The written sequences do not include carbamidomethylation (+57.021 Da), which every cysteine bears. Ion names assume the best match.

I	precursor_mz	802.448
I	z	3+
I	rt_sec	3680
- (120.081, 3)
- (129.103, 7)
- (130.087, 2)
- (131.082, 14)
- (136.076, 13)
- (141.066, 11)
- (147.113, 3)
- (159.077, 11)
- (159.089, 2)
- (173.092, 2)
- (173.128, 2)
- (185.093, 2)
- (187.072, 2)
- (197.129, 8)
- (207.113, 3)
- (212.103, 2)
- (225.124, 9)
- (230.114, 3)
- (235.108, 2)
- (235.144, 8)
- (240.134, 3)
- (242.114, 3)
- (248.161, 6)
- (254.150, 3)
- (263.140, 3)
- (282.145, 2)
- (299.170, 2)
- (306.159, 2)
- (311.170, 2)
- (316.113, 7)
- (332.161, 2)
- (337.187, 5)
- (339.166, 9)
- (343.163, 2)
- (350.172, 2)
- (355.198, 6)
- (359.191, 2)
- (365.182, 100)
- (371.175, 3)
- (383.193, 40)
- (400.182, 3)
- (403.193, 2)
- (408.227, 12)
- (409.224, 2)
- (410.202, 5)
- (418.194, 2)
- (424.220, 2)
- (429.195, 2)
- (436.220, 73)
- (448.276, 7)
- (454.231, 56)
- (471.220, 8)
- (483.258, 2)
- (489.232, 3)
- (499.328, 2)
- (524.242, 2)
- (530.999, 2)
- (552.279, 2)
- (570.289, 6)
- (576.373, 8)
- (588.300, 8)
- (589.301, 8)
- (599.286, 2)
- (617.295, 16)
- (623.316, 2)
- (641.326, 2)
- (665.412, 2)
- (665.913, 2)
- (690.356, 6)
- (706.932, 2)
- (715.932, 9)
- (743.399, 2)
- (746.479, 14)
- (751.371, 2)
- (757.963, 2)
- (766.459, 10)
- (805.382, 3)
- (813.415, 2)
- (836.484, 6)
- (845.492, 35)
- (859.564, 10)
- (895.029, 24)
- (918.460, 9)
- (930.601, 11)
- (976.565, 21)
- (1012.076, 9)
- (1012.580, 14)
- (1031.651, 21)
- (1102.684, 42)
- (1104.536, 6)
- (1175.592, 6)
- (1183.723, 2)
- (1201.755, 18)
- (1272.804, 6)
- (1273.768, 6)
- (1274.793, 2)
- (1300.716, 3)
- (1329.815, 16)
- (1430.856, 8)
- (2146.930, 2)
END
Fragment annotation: 147.113 is y1 | 248.161 is y2 | 448.276 is y4 | 576.373 is y5 | 746.479 is y7 | 859.564 is y8 | 930.601 is y9 | 1031.651 is y10 | 1102.684 is y11 | 1201.755 is y12 | 1272.804 is y13 | 1329.815 is y14 | 665.412 is y14++ | 1430.856 is y15 | 715.932 is y15++ | 766.459 is y16++ | 845.492 is y18++ | 895.029 is y19++ | 976.565 is y20++ | 1012.076 is y21++ | 225.124 is b2 | 282.145 is b3 | 383.193 is b4 | 454.231 is b5 | 617.295 is b6 | 129.103 is y1-H2O | 130.087 is y1-NH3 | 706.932 is y15-H2O++ | 836.484 is y18-H2O++ | 207.113 is b2-H2O | 365.182 is b4-H2O | 436.220 is b5-H2O | 599.286 is b6-H2O | 197.129 is a2 | 254.150 is a3 | 355.198 is a4 | 589.301 is a6 | 131.082 is internal-GT-CO | 141.066 is internal-GT-H2O | 159.077 is internal-GT | 173.092 is internal-TA | 212.103 is internal-GTA-H2O | 230.114 is internal-GTA | 235.108 is internal-AY | 235.144 is internal-YV-CO | 263.140 is internal-YV | 299.170 is internal-GAVA | 332.161 is internal-YVS-H2O | 350.172 is internal-YVS | 359.191 is internal-VSAT | 136.076 is immonium Y | 665.913 is y14++ M+1 | 1012.580 is y21++ M+1
Peptide: [Gln->pyro-Glu]-QLGTAYVSATTGAVATALGLKSLTK
Confidence: 0.99
Modifications: cyclisation to pyroglutamate on the N-terminus | Elemental formula: C107H181N27O35 | Measured neutral mass: 2404.322 Da

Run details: The analysed material came from Homo sapiens. enzyme=trypsin. The data were collected using HCD fragmentation.